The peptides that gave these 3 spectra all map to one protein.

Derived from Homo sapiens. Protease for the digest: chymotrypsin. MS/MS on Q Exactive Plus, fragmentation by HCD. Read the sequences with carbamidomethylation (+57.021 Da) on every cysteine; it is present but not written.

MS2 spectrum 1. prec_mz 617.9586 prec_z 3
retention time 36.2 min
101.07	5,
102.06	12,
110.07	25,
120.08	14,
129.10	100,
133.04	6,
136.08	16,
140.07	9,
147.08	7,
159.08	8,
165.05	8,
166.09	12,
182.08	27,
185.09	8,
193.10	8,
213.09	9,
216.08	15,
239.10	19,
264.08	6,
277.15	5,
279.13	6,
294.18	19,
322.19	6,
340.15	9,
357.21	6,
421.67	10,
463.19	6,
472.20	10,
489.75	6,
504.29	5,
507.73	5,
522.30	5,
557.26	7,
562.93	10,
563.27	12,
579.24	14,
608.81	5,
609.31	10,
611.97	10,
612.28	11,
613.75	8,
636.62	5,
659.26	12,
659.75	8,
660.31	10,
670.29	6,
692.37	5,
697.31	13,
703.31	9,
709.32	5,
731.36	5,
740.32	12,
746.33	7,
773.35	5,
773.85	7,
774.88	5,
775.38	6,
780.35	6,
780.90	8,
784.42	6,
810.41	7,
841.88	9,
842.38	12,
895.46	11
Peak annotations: 110.07: imm(H); 294.18: y2; 120.08: imm(F); 579.24: b9^2+; 102.06: imm(E); 659.26: b10^2+; 166.09: y1; 612.28: prec-17^3+; 421.67: b6^2+; 472.20: b7^2+; 780.90: y12^2+; 810.41: y6; 133.04: a1; 264.08: a2; 463.19: b7-18^2+; 101.07: imm(Q); 277.15: y2-17
Candidates, best first:
1) CMHRQETVDCLKKF 99%

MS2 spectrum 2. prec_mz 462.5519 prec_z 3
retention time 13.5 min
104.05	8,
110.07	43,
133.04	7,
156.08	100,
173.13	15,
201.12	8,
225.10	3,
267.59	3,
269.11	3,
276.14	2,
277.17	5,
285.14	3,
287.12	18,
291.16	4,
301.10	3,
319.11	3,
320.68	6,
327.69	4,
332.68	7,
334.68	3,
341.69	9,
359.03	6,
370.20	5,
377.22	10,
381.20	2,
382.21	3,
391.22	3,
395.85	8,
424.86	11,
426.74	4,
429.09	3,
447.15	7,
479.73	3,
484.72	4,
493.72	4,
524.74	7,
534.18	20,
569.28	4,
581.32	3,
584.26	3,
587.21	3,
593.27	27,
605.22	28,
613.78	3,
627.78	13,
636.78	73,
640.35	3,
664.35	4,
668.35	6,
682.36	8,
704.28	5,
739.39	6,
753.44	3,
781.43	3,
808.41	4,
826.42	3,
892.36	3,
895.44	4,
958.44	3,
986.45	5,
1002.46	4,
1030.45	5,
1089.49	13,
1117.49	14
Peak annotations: 156.08: y1; 636.78: y11^2+; 110.07: imm(H); 605.22: y5; 593.27: y10^2+; 534.18: y4; 287.12: y2; 173.13: a2; 627.78: y11-18^2+; 424.86: y11^3+; 341.69: b6^2+; 682.36: b6; 201.12: b2; 395.85: y10^3+; 104.05: imm(M); 332.68: b6-18^2+; 524.74: y9^2+; 133.04: imm(C(cam)); 447.15: y3; 1030.45: y9-18; 704.28: y6; 426.74: b8^2+; 664.35: b6-18; 291.16: b5^2+; 225.10: int SH; 587.21: y5-18; 319.11: int ASC; 391.22: b7^2+; 382.21: b7-18^2+; 781.43: b7; 301.10: int ASC-18; 269.11: y2-18; 584.26: y10-18^2+; 581.32: b5; 892.36: y8; 267.59: y4^2+
Candidates, best first:
1) ISHRSTVASCMH 99%

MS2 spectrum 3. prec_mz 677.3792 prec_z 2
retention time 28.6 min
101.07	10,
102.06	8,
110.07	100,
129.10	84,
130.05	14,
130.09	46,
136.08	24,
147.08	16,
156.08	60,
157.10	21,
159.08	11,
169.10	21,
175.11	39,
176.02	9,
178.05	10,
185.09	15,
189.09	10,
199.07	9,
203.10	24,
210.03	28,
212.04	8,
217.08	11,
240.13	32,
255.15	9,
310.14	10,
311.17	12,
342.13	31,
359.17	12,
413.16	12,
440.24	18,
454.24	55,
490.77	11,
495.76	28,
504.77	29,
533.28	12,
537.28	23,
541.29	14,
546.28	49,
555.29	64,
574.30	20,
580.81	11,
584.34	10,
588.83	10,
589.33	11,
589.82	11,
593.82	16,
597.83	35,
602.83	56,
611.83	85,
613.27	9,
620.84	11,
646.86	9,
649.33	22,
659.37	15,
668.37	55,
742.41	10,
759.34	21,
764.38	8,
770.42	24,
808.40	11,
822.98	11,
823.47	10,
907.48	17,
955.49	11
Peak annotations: 110.07: imm(H); 611.83: b11^2+; 555.29: b10^2+; 602.83: b11-18^2+; 668.37: prec-18^2+; 454.24: b8^2+; 546.28: b10-18^2+; 504.77: b9^2+; 495.76: b9-18^2+; 770.42: b7; 574.30: b5; 907.48: b8; 359.17: b3; 584.34: y5
Candidates, best first:
1) SRN(deam)SKPVHTTIL 98%

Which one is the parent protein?
Calcium/calmodulin-dependent protein kinase type II subunit alpha (CAMK2A, Q9UQM7).

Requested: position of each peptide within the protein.
ISHRSTVASCMH (271-282), CMHRQETVDCLKKF (280-293), SRNSKPVHTTIL (404-415).

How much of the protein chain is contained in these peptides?
7% coverage, from 35 of 478 residues.